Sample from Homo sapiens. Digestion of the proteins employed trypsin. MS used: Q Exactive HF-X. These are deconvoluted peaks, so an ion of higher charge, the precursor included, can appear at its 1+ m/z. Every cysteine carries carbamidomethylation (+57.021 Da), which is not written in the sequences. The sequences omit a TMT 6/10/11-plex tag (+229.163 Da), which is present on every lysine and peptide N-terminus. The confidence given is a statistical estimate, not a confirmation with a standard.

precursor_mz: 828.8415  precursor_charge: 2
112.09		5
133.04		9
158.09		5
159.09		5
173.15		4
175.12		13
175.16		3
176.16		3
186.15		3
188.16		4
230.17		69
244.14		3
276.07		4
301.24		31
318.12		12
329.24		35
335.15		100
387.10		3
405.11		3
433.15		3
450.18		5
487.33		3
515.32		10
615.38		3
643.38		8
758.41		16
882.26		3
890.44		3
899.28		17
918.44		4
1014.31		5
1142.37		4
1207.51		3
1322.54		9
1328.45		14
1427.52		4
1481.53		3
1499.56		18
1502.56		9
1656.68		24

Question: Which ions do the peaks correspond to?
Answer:
* 112.09 = imm. R-17
* 133.04 = imm. C(cam)
* 158.09 = y1-17
* 159.09 = imm. W
* 175.12 = y1
* 230.17 = cleaved tag
* 276.07 = internal DC
* 301.24 = a1
* 318.12 = y2-17
* 329.24 = b1
* 335.15 = y2
* 387.10 = internal CED-18
* 405.11 = internal CED
* 433.15 = y3-17
* 450.18 = y3
* 487.33 = a2
* 515.32 = b2
* 615.38 = a3
* 643.38 = b3
* 758.41 = b4
* 882.26 = y6-17
* 890.44 = a5
* 899.28 = y6
* 918.44 = b5
* 1014.31 = y7
* 1142.37 = y8
* 1207.51 = b7
* 1322.54 = b8
* 1328.45 = y9
* 1656.68 = parent

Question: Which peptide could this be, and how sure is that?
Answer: VWQDCCEDCR, very high, 99%

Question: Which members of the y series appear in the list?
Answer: y1, y2, y3, y6, y7, y8 and y9.

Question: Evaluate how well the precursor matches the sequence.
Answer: The mass error is -0.5 ppm, as the calculated m/z is 828.8419.

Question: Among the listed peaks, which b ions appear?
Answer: b1, b2, b3, b4, b5, b7 and b8.